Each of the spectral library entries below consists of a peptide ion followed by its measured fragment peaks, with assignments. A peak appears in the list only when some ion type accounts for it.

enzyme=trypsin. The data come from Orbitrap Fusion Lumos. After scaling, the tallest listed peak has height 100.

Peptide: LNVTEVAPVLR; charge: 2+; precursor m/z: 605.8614
175.119 15 y1
211.108 7 b2-NH3
228.135 41 b2
484.325 18 y4
555.362 28 y5
654.431 37 y6
710.369 18 b7-NH3
783.473 43 y7
884.520 100 y8
983.585 32 y9
Probability: 99%

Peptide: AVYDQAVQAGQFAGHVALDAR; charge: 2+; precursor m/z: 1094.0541
175.119 19 y1
244.091 14 int. DQ
246.156 62 y2
299.171 13 int. QAV
315.127 18 int. DQA
407.152 15 int. YDQ
478.191 20 int. YDQA
545.304 29 y5
559.249 16 b5-H2O
577.258 12 b5
644.370 24 y6
648.297 36 b6
838.455 33 y8
909.484 25 y9
1056.552 38 y10
1184.611 20 y11
1241.635 100 y12
1294.671 16 y13-H2O
1312.669 90 y13
1423.724 30 y14-NH3
1440.724 76 y14
1539.785 55 y15
1610.834 35 y16
Probability: 99%

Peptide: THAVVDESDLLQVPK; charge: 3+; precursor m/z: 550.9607
147.113 16 y1
226.155 13 y2-H2O
239.114 25 b2
244.166 100 y2
310.151 53 b3
343.234 22 y3
355.234 13 int. LLQ
409.220 60 b4
454.270 16 y4-NH3
471.291 21 y4
508.289 43 b5
584.376 51 y5
623.315 50 b6
697.461 20 y6
734.354 9 b7-H2O
752.357 22 b7
812.481 17 y7
899.517 10 y8
936.410 11 b9-H2O
954.415 71 b9
1067.496 19 b10
Probability: 99%